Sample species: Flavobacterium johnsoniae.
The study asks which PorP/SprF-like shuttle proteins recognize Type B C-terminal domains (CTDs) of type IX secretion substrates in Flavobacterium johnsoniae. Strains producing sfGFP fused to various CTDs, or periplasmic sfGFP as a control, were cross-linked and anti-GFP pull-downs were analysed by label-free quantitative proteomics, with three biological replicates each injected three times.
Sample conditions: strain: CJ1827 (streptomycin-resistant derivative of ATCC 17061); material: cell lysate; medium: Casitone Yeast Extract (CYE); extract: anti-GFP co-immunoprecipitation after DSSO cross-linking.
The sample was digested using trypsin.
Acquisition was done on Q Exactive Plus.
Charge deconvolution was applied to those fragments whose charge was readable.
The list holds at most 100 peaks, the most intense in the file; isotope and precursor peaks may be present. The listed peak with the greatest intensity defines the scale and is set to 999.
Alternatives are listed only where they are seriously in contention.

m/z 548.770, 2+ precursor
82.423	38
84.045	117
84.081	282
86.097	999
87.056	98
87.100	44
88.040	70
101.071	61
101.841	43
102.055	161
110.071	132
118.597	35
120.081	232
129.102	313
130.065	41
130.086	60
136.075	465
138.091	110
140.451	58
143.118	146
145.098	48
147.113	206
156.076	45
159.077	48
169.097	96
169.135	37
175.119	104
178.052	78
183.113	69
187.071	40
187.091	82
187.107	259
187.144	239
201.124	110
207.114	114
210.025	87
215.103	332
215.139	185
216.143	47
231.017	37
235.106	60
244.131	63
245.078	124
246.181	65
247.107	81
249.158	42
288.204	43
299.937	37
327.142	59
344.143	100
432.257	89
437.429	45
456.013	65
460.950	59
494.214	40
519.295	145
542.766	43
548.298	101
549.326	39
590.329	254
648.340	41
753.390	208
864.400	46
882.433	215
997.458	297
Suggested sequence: VDEYASWVK
Confidence: very strong, 99%
PTMs: none | Formula: C51H73N11O16 | Calculated mass: 1095.5237 Da | Cleavages seen: 8 of 8 | From protein: Tetratricopeptide TPR_2 repeat protein (Fjoh_2246, A5FHQ3) | Location: 701-709 | Observed mass: 1095.525 Da
Peaks accounted for:
* 147.113 = y1
* 246.181 = y2
* 432.257 = y3
* 519.295 = y4
* 590.329 = y5
* 753.390 = y6
* 882.433 = y7
* 997.458 = y8
* 215.103 = b2
* 344.143 = b3
* 129.102 = y1-18
* 130.086 = y1-17
* 187.107 = a2
* 84.045 = Imm-E-18
* 84.081 = Imm-K-17
* 88.040 = Imm-D
* 102.055 = Imm-E
* 136.075 = Imm-Y